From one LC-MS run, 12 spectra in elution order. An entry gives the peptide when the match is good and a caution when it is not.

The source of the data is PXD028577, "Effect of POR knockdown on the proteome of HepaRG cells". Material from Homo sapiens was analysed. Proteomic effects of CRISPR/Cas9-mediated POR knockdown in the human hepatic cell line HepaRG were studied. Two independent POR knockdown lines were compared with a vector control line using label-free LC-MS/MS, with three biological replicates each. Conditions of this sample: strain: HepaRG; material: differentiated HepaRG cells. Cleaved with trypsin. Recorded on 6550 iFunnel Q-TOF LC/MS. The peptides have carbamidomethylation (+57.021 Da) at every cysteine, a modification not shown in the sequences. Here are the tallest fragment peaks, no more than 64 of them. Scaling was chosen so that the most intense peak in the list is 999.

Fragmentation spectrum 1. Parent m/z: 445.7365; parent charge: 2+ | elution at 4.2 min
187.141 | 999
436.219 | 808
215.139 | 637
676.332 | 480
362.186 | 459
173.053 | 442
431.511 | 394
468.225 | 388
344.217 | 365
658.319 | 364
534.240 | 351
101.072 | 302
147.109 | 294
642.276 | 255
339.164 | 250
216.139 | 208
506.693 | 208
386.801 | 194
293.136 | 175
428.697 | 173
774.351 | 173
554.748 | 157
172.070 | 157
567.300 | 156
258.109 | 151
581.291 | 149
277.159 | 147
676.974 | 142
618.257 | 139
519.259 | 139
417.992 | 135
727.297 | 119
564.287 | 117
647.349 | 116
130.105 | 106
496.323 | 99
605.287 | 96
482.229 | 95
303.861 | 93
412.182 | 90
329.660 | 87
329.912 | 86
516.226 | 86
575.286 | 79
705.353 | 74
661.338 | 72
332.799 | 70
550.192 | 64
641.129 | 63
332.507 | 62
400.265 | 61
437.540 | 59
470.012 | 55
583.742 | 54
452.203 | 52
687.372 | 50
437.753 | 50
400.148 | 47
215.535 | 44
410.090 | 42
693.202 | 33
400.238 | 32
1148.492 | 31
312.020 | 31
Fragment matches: no ion series assigned
Peptide candidates: unassigned

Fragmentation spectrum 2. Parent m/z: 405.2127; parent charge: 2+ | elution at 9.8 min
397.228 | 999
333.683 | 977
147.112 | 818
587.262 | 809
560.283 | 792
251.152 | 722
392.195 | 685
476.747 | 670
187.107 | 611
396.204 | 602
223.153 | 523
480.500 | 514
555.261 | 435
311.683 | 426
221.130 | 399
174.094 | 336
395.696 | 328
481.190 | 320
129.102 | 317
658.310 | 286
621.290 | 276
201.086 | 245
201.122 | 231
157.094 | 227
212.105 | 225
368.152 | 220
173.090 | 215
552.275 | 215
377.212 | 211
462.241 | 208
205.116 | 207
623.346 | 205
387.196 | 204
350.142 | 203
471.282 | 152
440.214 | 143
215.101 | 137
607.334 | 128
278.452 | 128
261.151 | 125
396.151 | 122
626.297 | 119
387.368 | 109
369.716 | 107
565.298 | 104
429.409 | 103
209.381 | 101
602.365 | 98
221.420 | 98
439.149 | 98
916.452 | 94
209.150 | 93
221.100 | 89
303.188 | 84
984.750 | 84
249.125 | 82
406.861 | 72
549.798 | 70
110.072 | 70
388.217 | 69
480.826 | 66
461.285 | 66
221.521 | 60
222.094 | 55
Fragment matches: no ion series assigned
Peptide candidates: not identified

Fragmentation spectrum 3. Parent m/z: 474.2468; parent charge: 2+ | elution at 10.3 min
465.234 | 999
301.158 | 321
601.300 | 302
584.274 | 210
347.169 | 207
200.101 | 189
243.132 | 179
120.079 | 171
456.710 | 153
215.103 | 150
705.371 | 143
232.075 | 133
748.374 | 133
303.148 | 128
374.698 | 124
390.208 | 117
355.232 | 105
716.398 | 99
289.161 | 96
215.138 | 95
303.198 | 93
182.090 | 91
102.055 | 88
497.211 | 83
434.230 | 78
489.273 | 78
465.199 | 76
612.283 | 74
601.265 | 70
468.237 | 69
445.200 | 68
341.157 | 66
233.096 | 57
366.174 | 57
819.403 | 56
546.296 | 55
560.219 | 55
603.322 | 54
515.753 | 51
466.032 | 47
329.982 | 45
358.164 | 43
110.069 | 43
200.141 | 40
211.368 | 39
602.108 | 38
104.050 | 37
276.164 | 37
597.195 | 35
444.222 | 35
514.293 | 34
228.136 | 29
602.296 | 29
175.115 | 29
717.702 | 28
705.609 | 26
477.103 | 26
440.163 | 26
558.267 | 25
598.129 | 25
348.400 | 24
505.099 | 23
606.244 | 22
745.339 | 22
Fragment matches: no ion series assigned
Peptide candidates: no reliable match
Seems to contain ions of: QAFPNTNR [z=2] - 200.101 is b2, 289.161 is y2, 347.169 is b3, 390.208 is y3, 444.222 is b4, 558.267 is b5, 748.374 is y6

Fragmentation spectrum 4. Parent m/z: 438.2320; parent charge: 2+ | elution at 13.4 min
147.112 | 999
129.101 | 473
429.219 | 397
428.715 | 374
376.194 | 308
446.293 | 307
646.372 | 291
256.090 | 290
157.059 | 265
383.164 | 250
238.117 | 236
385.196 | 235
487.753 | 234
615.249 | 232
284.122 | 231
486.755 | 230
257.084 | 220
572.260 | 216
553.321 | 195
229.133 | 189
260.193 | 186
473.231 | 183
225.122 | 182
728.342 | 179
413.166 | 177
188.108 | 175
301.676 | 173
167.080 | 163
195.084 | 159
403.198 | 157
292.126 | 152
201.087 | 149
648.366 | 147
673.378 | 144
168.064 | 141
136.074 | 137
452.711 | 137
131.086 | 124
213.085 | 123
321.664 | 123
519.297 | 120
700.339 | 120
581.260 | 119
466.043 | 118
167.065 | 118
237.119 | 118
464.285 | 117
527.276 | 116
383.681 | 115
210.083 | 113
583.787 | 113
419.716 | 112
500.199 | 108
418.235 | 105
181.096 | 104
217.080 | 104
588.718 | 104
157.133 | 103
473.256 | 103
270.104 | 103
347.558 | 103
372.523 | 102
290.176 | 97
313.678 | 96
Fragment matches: no ion series assigned
Peptide candidates: unidentified

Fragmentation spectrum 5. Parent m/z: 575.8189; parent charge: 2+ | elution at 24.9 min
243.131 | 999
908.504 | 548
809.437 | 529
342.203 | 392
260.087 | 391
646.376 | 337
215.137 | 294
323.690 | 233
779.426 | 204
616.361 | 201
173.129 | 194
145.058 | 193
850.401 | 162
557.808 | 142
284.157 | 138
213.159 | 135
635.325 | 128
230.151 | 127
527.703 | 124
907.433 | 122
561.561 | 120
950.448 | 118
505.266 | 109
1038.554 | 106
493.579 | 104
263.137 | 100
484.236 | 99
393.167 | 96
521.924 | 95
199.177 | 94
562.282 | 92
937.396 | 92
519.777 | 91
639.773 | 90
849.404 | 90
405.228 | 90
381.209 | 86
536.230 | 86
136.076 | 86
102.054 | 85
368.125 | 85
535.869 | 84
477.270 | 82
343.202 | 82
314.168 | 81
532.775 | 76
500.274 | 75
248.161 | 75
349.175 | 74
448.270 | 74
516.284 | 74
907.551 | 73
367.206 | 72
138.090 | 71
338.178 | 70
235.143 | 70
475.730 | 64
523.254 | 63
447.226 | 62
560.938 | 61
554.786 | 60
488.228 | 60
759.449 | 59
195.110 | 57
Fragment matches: 248.161 is y2 +TK, 448.270 is y4 +SL, 646.376 is y6 +PT, 323.690 is y6^2+, 809.437 is y7 +Y, 405.228 is y7^2+, 908.504 is y8 +V, 243.131 is b2 +LE, 342.203 is b3 +V, 505.266 is b4 +Y, 230.151 is y2-H2O, 215.137 is a2, 477.270 is a4, 235.143 is int. VY-CO, 263.137 is int. VY, 102.054 is E immonium, 136.076 is Y immonium
Peptide candidates:
* LEVYPTSLTK (0.99)
Calculated mass: 1149.6281 Da

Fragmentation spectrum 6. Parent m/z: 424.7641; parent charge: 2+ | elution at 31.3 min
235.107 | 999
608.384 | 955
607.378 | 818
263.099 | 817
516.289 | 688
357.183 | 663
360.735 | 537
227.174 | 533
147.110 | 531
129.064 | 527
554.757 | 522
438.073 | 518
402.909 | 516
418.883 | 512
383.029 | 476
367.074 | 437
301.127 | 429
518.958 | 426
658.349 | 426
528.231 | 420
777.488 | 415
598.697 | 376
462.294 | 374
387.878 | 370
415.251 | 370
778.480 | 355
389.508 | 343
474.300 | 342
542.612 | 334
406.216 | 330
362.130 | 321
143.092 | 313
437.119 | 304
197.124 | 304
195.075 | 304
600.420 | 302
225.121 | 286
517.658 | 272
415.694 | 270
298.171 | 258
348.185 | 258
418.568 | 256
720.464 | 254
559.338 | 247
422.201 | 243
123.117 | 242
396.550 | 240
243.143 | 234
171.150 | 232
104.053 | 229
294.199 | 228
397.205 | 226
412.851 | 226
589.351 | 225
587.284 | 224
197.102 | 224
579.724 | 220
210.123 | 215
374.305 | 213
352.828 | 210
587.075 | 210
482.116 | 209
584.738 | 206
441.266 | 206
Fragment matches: no ion series assigned
Peptide candidates: no confident match

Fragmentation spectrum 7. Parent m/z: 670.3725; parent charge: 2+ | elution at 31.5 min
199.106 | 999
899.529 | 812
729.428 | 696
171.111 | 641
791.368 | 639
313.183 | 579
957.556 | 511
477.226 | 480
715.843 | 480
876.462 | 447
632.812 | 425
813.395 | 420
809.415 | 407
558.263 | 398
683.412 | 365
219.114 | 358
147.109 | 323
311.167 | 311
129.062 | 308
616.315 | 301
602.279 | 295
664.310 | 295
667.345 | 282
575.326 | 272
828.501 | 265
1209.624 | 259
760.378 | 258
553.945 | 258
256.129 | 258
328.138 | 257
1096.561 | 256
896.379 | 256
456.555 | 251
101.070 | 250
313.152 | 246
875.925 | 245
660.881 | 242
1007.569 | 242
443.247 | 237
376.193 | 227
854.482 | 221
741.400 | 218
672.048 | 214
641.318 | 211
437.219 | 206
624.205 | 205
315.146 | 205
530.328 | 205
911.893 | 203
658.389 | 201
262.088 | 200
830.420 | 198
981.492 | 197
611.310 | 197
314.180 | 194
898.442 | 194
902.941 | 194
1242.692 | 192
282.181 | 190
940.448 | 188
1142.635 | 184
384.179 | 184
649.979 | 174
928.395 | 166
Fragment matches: no ion series assigned
Peptide candidates: not identified

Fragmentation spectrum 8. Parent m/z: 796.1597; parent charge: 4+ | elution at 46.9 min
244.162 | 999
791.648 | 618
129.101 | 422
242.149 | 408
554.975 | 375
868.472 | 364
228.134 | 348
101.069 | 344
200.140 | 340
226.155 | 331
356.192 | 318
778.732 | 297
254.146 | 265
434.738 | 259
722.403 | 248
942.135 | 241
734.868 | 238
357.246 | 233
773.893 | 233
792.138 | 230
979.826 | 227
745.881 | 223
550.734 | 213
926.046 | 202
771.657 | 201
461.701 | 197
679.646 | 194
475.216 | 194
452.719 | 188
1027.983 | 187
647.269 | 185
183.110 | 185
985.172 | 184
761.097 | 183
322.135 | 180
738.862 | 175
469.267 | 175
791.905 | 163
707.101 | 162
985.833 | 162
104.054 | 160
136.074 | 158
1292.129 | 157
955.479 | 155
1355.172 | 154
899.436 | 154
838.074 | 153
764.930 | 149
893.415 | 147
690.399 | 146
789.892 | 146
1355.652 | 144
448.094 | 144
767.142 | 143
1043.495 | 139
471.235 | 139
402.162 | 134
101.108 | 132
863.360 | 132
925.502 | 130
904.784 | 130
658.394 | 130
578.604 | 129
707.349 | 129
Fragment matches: no ion series assigned
Peptide candidates: no confident match

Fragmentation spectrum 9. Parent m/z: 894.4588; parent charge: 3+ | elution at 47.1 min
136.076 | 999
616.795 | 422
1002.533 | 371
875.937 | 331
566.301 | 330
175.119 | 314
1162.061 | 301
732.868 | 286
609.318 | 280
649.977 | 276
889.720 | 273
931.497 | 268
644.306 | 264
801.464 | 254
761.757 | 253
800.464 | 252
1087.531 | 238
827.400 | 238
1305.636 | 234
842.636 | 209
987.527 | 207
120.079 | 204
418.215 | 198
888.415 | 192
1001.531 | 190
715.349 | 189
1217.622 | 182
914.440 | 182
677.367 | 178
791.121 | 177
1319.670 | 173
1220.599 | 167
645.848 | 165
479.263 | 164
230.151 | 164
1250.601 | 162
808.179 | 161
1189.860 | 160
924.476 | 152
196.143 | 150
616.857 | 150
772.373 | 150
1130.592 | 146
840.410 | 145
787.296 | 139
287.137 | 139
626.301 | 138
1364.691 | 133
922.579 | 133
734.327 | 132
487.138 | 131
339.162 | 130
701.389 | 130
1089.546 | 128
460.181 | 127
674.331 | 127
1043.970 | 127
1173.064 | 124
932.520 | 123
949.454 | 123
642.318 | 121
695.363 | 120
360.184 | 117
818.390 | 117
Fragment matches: 175.119 is y1 +R, 701.389 is y6, 800.464 is y7 +V, 931.497 is y8 +M, 1002.533 is y9 +A, 1130.592 is y10 +Q, 1217.622 is y11 +S, 609.318 is y11^2+, 1220.599 is y22^2+, 695.363 is b6, 924.476 is b9 +GTA, 1087.531 is b10 +Y, 1250.601 is b11 +Y, 677.367 is b6-H2O, 460.181 is int. MVDN, 136.076 is Y immonium, 801.464 is y7 isotope
Peptide candidates:
* QLPQDLGTAYYLTSQAMVDNLALR (0.99)
Calculated mass: 2680.3531 Da
Protein's organism: Homo sapiens

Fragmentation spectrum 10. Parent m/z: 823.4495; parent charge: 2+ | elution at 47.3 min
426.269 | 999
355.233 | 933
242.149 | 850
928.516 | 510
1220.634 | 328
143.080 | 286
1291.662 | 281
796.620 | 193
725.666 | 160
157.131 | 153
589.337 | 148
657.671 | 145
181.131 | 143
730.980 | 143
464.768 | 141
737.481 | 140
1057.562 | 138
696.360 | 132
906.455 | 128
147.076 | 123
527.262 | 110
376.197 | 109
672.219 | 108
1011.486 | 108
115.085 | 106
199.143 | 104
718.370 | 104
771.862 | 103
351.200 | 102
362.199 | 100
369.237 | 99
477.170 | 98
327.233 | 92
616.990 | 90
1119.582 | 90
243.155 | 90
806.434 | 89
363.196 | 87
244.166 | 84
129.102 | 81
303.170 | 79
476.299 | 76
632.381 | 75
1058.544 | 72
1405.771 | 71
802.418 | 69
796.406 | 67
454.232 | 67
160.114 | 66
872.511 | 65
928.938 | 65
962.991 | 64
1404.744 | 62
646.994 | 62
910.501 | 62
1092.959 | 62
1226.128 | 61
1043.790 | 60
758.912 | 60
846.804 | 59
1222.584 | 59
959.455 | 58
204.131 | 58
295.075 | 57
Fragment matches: no ion series assigned
Peptide candidates: unassigned

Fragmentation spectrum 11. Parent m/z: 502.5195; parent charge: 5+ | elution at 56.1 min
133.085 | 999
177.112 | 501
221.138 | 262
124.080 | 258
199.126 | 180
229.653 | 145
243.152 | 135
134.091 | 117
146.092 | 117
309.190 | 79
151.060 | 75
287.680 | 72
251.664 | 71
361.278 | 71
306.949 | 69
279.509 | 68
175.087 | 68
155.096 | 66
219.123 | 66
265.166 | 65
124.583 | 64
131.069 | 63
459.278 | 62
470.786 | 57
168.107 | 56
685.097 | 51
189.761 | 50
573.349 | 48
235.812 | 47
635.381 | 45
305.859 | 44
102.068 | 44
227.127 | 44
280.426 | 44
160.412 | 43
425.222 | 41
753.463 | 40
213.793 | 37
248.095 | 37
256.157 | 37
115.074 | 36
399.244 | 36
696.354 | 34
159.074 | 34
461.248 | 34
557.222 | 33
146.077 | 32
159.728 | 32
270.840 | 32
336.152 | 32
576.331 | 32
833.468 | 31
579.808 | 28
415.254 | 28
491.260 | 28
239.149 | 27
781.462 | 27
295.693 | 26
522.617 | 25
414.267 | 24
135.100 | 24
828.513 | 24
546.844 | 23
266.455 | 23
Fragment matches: no ion series assigned
Peptide candidates: none found

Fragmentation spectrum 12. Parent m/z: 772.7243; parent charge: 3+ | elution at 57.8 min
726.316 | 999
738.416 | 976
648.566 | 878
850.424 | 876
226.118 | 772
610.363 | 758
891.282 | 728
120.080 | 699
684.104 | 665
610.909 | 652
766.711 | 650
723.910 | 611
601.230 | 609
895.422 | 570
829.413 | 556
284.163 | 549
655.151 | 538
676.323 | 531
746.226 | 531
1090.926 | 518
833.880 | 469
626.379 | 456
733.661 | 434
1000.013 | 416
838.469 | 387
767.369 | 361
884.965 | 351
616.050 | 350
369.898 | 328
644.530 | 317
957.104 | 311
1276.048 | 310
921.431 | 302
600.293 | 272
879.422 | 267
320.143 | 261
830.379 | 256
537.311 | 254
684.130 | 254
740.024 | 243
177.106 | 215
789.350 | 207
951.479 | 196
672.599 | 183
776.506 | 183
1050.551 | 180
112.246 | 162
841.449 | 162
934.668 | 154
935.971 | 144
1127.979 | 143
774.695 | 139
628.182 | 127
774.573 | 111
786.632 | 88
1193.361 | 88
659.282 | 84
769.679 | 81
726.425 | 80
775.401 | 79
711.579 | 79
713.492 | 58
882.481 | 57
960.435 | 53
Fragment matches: no ion series assigned
Peptide candidates: no reliable match